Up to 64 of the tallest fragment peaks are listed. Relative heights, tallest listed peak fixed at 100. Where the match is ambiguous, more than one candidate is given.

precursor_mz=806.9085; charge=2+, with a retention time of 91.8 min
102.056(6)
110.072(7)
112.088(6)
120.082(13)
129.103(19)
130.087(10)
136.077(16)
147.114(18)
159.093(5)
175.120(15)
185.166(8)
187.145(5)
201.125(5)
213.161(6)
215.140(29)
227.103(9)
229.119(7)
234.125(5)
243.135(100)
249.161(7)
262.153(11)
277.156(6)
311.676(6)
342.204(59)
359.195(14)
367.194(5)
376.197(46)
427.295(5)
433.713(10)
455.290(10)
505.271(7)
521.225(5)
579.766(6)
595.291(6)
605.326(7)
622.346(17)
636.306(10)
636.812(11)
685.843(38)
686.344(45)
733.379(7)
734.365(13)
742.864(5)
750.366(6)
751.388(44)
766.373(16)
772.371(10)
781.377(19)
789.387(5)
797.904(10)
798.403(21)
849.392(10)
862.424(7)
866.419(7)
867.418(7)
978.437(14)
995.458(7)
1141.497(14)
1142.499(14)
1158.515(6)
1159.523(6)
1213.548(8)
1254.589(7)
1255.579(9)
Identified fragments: 175.12 (y1), 262.15 (y2), 622.35 (y5), 751.39 (y6), 376.20 (y6(2+)), 866.42 (y7), 433.71 (y7(2+)), 995.46 (y8), 1158.52 (y9), 579.77 (y9(2+)), 636.31 (y10(2+)), 685.84 (y11(2+)), 750.37 (y12(2+)), 243.14 (b2), 342.20 (b3), 455.29 (b4), 862.42 (b7), 733.38 (y6-18), 734.37 (y6-17), 367.19 (y6-18(2+)), 849.39 (y7-17), 978.44 (y8-17), 1141.50 (y9-17), 1254.59 (y10-17), 215.14 (a2), 427.30 (a4), 797.90 (p-18(2+)), 185.17 (int(VL-28)), 201.13 (int(EV-28)), 213.16 (int(VL)), 229.12 (int(EV)), 249.16 (int(LY-28)), 277.16 (int(LY)), 505.27 (int(EVLY)), 521.23 (int(LYED)), 102.06 (E immonium), 112.09 (R-17 immonium), 120.08 (F immonium), 136.08 (Y immonium), 636.81 (y10(2+) M+1), 686.34 (y11(2+) M+1), 867.42 (y7 M+1), 1142.50 (y9-17 M+1), 1159.52 (y9 M+1)
Proposed peptide: IEVLYEDEGFRSR
Assignment confidence: confident, 99%
Calculated monoisotopic mass: 1611.7893 Da | Precursor mass error: +8.2 ppm | Share of listed intensity explained: 77% | Bond coverage: 10 of 12 | Protein match: 26S proteasome non-ATPase regulatory subunit 1 (PSMD1, Q99460) | Location: 45-57 | Organism: Homo sapiens | Precursor neutral mass: 1611.802 Da | Residues whose order the peaks leave open: G9-R11

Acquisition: Origin (species): Homo sapiens. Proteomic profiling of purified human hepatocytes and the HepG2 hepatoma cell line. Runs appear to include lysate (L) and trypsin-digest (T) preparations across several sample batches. Sample conditions: method: Q Exactive, LC-MS/MS. Enzyme: trypsin. Fragmentation method: HCD.